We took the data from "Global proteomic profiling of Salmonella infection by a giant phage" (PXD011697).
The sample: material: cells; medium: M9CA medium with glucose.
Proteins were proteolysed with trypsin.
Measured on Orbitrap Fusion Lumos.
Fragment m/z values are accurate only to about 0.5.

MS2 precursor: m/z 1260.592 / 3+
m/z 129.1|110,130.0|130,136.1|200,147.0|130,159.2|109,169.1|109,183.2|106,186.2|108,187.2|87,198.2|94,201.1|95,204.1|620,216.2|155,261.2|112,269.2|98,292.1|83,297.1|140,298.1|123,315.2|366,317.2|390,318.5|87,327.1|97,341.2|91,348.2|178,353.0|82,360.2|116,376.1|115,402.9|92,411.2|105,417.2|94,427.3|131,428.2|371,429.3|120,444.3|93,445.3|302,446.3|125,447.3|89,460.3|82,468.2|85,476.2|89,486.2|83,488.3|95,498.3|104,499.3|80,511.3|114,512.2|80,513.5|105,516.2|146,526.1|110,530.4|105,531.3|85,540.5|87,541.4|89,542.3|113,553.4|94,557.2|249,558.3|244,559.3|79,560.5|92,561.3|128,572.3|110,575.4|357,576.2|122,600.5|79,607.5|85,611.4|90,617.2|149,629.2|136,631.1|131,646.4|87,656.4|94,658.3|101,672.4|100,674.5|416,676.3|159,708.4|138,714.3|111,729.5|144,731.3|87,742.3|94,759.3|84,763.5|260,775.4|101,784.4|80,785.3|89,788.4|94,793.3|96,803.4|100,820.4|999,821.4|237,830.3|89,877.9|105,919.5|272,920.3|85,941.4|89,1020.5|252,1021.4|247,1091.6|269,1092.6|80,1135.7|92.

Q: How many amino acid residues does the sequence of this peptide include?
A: Residues: 35.

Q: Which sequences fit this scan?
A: NTVLM(+15.99)PSYVNIGAYVDEGTM(+15.99)VDTWATVGSC(+57.02)AQIGK (99%)

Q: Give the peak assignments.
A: 147.0 [y1 +K], 204.1 [y2 +G], 317.2 [y3 +I], 445.3 [y4 +Q], 676.3 [y6 +C(+57.02)A], 763.5 [y7 +S], 820.4 [y8 +G], 919.5 [y9 +V], 1020.5 [y10 +T], 1091.6 [y11 +A], 216.2 [b2 +NT], 315.2 [b3 +V], 428.2 [b4 +L], 575.4 [b5 +M(+15.99)], 672.4 [b6 +P], 759.3 [b7 +S], 129.1 [y1-H2O], 427.3 [y4-H2O], 803.4 [y8-NH3], 297.1 [b3-H2O], 557.2 [b5-H2O], 742.3 [b7-NH3], 136.1 [immonium Y], 429.3 [b4 M+1], 446.3 [y4 M+1], 821.4 [y8 M+1], 920.3 [y9 M+1], 1092.6 [y11 M+1]

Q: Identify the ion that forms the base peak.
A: Ion: y8. m/z: 820.4. Corresponds to the last 8 residues (GSCAQIGK), charge 1+.

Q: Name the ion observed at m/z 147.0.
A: The ion y1 gives the peak at m/z 147.0; it corresponds to the last residue (K), charge 1+.

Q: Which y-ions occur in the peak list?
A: y1, y2, y3, y4, y6, y7, y8, y9, y10 and y11.

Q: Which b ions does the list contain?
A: b2, b3, b4, b5, b6 and b7.